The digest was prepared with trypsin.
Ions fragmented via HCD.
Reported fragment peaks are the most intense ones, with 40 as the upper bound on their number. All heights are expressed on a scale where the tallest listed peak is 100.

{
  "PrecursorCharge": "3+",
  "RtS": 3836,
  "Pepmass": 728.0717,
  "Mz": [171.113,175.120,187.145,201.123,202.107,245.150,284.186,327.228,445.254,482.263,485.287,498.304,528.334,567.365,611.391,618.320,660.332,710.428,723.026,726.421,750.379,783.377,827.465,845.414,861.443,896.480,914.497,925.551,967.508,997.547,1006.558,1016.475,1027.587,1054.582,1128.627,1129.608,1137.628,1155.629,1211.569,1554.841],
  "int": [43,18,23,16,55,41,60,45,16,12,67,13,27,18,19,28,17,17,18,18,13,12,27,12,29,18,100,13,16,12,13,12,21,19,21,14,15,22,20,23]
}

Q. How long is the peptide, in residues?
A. 20 amino acid residues.

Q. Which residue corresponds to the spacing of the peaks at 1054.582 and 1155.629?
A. That is a gap of 101.047, so it matches threonine (T) (residue mass 101.048).

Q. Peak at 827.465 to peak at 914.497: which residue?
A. The interval measures 87.032 and matches serine (S), residue mass 87.032.

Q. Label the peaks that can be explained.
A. y4 498.304, y5 +L 611.391, y6 +D 726.421, y7 +T 827.465, y8 +S 914.497, y9 +L 1027.587, y10 +T 1128.627, y14 1554.841, y18++ 1006.558, b2 +AV 171.113, b10 1054.582, b11 +T 1155.629, y8-H2O 896.480, y18-H2O++ 997.547, b5-H2O 482.263, b11-H2O 1137.628, internal-SL 201.123

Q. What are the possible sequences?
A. AVESLKPSIETLSTDLHTIK - firm

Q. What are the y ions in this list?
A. y4, y5, y6, y7, y8, y9, y10, y14 and y18.

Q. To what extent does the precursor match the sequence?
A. That is an error of +1.8 ppm, since the calculated m/z is 728.0704.

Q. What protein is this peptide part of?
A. Arf-GAP with SH3 domain, ANK repeat and PH domain-containing protein 2 (Asap2, Q7SIG6), residues 237 to 256.